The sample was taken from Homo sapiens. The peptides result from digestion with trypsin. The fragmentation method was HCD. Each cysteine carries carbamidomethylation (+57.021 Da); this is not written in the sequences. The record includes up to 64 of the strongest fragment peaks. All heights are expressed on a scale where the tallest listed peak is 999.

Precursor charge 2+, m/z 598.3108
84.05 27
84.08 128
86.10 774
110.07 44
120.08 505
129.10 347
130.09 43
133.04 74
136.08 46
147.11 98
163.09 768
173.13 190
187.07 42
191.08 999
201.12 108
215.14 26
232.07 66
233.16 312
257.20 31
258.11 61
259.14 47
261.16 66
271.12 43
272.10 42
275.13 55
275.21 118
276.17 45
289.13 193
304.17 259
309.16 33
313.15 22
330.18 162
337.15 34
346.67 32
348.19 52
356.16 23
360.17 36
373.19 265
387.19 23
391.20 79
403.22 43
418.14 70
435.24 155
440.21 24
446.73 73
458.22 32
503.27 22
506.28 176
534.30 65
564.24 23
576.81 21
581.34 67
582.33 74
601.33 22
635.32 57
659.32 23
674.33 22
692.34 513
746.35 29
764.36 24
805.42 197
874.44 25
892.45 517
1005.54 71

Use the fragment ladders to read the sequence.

The precursor's neutral mass is 1194.607 Da, given m/z 598.3108 and charge 2+.

Reading from the C-terminal end, the y series starts at water plus a proton (19.018):
y1 147.11: +128.09 = K
y2 275.21: +128.10 = K
y3 435.24: +160.03 = C(+57.02)
y4 506.28: +71.04 = A
y5 635.32: +129.04 = E
y6 692.34: +57.02 = G
y7 805.42: +113.08 = L/I
y8 892.45: +87.03 = S
y9 1005.54: +113.09 = L/I
Going from the last y ion to the whole peptide (MH+): 190.07 = F with the terminal +43.01

b series, N-terminal end first, starting from the mass of a proton (1.007):
b1 191.08: +190.07 = F with the terminal +43.01
b2 304.17: +113.09 = L/I
b3 391.20: +87.03 = S

Peptide matched to the spectrum: [Carbamyl]-FISLGEACKK, computed mass 1194.607 Da. These steps cannot tell L from I.

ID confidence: 99%
Peaks accounted for: 191.08 -> b1; 86.10 -> imm L/I; 163.09 -> a1; 892.45 -> y8; 692.34 -> y6; 120.08 -> imm F; 129.10 -> y1-18; 373.19 -> b3-18; 304.17 -> b2; 805.42 -> y7; 289.13 -> int(CK); 173.13 -> int(IS-28); 506.28 -> y4; 435.24 -> y3; 84.08 -> imm K-17; 275.21 -> y2; 201.12 -> int(IS); 147.11 -> y1; 391.20 -> b3; 133.04 -> imm C(cam); 446.73 -> y8^2; 1005.54 -> y9; 418.14 -> int(GEAC); 232.07 -> int(AC); 258.11 -> int(GEA); 635.32 -> y5; 276.17 -> a2; 403.22 -> y7^2; 130.09 -> y1-17; 187.07 -> int(GE); 360.17 -> int(ACK); 309.16 -> y5-18^2; 346.67 -> y6^2; 257.20 -> y2-18; 84.05 -> imm E-18; 874.44 -> y8-18; 387.19 -> int(SLGE); 674.33 -> y6-18; 503.27 -> y9^2